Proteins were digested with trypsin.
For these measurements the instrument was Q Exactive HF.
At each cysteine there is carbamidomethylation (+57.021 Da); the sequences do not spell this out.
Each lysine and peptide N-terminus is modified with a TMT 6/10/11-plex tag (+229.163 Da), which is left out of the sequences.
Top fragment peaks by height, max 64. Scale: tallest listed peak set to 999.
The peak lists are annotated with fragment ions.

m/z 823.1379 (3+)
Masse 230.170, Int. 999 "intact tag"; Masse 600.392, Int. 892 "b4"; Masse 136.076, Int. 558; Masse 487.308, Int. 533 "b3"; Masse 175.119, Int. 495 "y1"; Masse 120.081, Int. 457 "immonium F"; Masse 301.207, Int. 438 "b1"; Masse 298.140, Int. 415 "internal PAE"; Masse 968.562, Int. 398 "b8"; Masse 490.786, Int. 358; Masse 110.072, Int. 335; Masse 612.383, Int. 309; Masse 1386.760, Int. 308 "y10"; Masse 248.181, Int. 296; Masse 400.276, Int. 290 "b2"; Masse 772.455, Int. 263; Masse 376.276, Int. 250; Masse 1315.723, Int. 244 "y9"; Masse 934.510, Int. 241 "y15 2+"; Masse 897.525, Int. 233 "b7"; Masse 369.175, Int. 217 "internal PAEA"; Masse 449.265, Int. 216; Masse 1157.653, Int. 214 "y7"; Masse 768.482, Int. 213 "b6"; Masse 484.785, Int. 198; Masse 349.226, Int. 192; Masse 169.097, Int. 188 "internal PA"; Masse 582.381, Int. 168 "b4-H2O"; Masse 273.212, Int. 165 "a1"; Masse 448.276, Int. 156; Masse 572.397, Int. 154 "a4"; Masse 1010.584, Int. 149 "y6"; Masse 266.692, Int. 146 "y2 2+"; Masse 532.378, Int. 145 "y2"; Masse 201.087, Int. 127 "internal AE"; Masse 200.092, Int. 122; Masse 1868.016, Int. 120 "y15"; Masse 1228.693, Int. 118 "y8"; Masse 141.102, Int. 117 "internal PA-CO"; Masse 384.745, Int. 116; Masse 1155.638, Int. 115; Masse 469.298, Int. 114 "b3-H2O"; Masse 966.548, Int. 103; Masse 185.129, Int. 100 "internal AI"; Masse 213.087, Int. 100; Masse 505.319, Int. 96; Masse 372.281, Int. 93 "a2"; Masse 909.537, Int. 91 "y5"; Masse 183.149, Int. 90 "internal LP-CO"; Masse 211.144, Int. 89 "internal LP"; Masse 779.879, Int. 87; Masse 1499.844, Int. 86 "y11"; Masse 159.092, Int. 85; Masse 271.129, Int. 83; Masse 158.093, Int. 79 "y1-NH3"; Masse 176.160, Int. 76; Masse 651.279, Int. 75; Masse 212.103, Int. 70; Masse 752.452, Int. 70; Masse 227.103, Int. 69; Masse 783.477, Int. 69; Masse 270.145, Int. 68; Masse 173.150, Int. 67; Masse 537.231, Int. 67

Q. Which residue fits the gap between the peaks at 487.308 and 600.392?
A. Gap 113.084: leucine or isoleucine (L/I), residue mass 113.084.

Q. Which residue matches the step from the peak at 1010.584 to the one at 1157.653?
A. The separation is 147.069, consistent with phenylalanine (F) at residue mass 147.068.

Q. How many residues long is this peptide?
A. The peptide has 19 residues.

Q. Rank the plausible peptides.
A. {"AVSLPAEAIASAFTTFEKR": "99%"}

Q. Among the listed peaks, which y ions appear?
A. y1, y2, y5, y6, y7, y8, y9, y10, y11 and y15.

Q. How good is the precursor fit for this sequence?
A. Calculation gives m/z 823.1369, hence an error of +1.2 ppm.

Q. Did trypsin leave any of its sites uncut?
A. After K18; 1 in total.